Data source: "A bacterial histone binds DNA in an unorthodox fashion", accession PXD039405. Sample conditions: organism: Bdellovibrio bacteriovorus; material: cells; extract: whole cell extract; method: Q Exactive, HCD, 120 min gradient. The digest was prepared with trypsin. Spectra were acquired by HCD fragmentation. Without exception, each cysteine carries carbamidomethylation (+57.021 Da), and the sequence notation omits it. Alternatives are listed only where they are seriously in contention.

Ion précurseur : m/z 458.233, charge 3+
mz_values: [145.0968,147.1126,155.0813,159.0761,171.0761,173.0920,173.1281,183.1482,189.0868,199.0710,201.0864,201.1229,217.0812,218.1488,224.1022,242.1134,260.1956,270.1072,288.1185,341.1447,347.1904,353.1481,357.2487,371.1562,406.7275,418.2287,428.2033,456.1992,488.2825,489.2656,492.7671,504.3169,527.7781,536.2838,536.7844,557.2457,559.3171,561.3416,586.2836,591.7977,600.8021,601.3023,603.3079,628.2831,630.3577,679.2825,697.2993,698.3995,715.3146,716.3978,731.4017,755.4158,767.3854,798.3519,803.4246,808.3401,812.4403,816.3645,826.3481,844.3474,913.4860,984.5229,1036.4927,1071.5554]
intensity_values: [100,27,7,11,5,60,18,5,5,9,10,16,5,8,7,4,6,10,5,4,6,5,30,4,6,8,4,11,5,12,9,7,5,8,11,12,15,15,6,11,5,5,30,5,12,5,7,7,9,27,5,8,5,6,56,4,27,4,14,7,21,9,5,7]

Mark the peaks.
  145.0968 a2
  173.0920 b2
  357.2487 y3
  812.4403 y8
  147.1126 y1
  913.4860 y9
  561.3416 y5
  557.2457 b12++
  591.7977 y12-H2O++
  536.7844 y11++ iso1
  159.0761 internal SA
  270.1072 internal AES-H2O
  201.0864 internal AE
  199.0710 internal ES-H2O
  492.7671 y10++
  984.5229 y10
  536.2838 y11++
  755.4158 y7
  698.3995 y6
  155.0813 b2-H2O
  504.3169 y4
  1071.5554 y11
  260.1956 y2
  406.7275 y8++
  288.1185 internal AES
  217.0812 internal ES
  189.0868 internal ES-CO
  601.3023 y12++ iso1
  600.8021 y12++
  371.1562 b4-H2O

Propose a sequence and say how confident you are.
TAESATGGHGFPLK, 99%

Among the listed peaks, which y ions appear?
y1, y2, y3, y4, y5, y6, y7, y8, y9, y10, y11 and y12.

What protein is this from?
Transketolase (B9G79_02120, A0A1Z3N4N1, Bdellovibrio bacteriovorus), residues 291 to 304.

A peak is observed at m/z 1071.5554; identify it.
At m/z 1071.5554: y11, corresponding to the last 11 residues (SATGGHGFPLK), charge 1+.

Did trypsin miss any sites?
No site was missed.